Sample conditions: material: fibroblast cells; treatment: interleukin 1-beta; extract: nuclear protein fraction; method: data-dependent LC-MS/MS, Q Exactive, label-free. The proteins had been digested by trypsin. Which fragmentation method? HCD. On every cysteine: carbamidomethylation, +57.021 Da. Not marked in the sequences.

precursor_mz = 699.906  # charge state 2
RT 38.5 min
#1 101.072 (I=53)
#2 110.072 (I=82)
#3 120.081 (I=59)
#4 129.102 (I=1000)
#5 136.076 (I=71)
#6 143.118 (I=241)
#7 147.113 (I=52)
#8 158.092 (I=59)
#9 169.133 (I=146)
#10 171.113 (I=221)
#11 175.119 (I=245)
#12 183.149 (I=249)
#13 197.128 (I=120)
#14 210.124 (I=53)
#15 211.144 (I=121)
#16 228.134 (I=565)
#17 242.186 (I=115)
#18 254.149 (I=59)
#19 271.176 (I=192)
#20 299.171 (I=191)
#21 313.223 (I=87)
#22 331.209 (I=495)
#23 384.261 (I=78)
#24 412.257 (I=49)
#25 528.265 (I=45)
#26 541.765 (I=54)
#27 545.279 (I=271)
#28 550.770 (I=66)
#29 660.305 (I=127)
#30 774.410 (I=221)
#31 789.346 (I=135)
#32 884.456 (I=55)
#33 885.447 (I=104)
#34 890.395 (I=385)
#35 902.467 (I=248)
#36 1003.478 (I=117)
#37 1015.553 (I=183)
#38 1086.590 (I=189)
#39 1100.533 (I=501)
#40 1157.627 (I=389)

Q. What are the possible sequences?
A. LKAAIQSQLDGVR, very strong

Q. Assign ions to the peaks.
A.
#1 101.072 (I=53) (imm(Q))
#2 110.072 (I=82) (unknown)
#3 120.081 (I=59) (unknown)
#4 129.102 (I=1000) (unknown)
#5 136.076 (I=71) (unknown)
#6 143.118 (I=241) (unknown)
#7 147.113 (I=52) (unknown)
#8 158.092 (I=59) (y1-NH3+)
#9 169.133 (I=146) (unknown)
#10 171.113 (I=221) (unknown)
#11 175.119 (I=245) (y1+)
#12 183.149 (I=249) (unknown)
#13 197.128 (I=120) (unknown)
#14 210.124 (I=53) (unknown)
#15 211.144 (I=121) (unknown)
#16 228.134 (I=565) (unknown)
#17 242.186 (I=115) (b2+)
#18 254.149 (I=59) (unknown)
#19 271.176 (I=192) (internal KAA)
#20 299.171 (I=191) (unknown)
#21 313.223 (I=87) (b3+)
#22 331.209 (I=495) (y3+)
#23 384.261 (I=78) (b4+)
#24 412.257 (I=49) (unknown)
#25 528.265 (I=45) (unknown)
#26 541.765 (I=54) (unknown)
#27 545.279 (I=271) (unknown)
#28 550.770 (I=66) (unknown)
#29 660.305 (I=127) (unknown)
#30 774.410 (I=221) (y7+)
#31 789.346 (I=135) (unknown)
#32 884.456 (I=55) (y8-H2O+)
#33 885.447 (I=104) (y8-NH3+)
#34 890.395 (I=385) (unknown)
#35 902.467 (I=248) (y8+)
#36 1003.478 (I=117) (unknown)
#37 1015.553 (I=183) (y9+)
#38 1086.590 (I=189) (y10+)
#39 1100.533 (I=501) (unknown)
#40 1157.627 (I=389) (y11+)

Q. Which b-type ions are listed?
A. b2, b3 and b4.